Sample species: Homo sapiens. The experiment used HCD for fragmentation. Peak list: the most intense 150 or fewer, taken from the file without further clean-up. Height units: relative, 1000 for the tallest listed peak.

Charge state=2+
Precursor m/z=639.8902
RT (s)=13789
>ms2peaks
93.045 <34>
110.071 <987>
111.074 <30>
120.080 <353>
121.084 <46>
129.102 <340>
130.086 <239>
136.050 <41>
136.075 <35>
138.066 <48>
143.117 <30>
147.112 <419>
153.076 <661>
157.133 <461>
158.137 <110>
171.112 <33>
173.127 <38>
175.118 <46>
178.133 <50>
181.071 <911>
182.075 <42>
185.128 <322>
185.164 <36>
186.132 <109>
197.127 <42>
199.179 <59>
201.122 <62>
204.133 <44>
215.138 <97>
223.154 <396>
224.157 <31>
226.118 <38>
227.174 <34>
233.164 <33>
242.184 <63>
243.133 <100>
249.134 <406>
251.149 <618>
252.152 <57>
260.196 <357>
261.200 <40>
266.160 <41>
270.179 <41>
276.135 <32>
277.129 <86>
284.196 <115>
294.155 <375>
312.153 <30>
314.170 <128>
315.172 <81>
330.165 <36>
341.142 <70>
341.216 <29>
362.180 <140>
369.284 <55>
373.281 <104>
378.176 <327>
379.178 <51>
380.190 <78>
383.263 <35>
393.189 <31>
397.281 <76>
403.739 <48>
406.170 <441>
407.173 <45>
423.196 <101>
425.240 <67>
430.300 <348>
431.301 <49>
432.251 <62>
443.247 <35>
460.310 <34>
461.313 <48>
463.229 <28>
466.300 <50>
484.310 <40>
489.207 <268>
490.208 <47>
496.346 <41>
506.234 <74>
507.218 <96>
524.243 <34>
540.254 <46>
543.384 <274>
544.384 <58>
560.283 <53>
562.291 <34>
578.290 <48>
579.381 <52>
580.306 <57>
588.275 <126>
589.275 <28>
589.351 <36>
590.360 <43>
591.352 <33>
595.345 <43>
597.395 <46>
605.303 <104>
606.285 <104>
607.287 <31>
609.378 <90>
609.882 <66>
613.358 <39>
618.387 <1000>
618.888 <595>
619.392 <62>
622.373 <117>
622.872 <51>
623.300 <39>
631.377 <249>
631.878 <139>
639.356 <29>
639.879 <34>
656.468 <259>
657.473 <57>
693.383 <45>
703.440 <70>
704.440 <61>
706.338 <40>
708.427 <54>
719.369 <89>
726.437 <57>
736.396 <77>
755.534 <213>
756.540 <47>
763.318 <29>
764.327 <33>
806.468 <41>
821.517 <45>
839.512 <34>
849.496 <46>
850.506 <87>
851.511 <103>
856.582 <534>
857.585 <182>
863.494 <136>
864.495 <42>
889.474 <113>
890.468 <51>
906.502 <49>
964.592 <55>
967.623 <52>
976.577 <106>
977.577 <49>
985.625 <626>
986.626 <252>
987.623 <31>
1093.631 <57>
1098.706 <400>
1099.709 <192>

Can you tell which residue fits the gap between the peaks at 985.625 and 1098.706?
gap=113.081; residue=leucine or isoleucine (L/I); residue mass=113.084

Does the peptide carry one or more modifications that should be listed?
Yes. Reportable: carbamylation on the N-terminus.

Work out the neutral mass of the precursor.
It is 1277.766 Da, since (m/z − 1.00728) × 2 gives that value.

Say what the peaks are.
110.071  immonium H
111.074  immonium H M+1
129.102  y(1)-H2O
130.086  y(1)-NH3
143.117  internal LG-CO
147.112  y(1)
153.076  a(1)
171.112  internal LG
173.127  internal TV-CO
181.071  b(1)
182.075  b(1) M+1
199.179  internal IL-CO
201.122  internal TV
215.138  internal LE-CO
227.174  internal IL
242.184  y(2)-H2O
243.133  internal LE
260.196  y(2)
261.200  y(2) M+1
266.160  a(2)
284.196  internal ILG
294.155  b(2)
312.153  internal ETV-H2O
330.165  internal ETV
373.281  y(3)
383.263  internal VILG
397.281  internal ILGL
423.196  b(3)
425.240  b(7)++
430.300  y(4)
431.301  y(4) M+1
443.247  internal LETV
484.310  y(9)-H2O++
506.234  b(4)-H2O
524.243  b(4)
543.384  y(5)
544.384  y(5) M+1
605.303  b(5)-H2O
631.377  precursor-NH3++
631.878  precursor-NH3++ M+1
656.468  y(6)
657.473  y(6) M+1
736.396  b(6)
755.534  y(7)
756.540  y(7) M+1
856.582  y(8)
857.585  y(8) M+1
906.502  b(8)
967.623  y(9)-H2O
985.625  y(9)
986.626  y(9) M+1
987.623  y(9) M+2
1098.706  y(10)
1099.709  y(10) M+1

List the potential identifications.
{"(carb)-HLETVILGLLK": "99%"}

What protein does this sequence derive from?
Annexin A2 (ANXA2, P07355), residues 94 to 104; it is shared, with other genes numbering 1.

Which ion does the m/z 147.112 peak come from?
The signal at m/z 147.112 is annotated y(1): the last residue (K), charge 1+.

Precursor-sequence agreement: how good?
m/z calculated: 639.8926. Resulting error: -3.8 ppm.

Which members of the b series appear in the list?
b1, b2, b3, b4, b6, b7 and b8.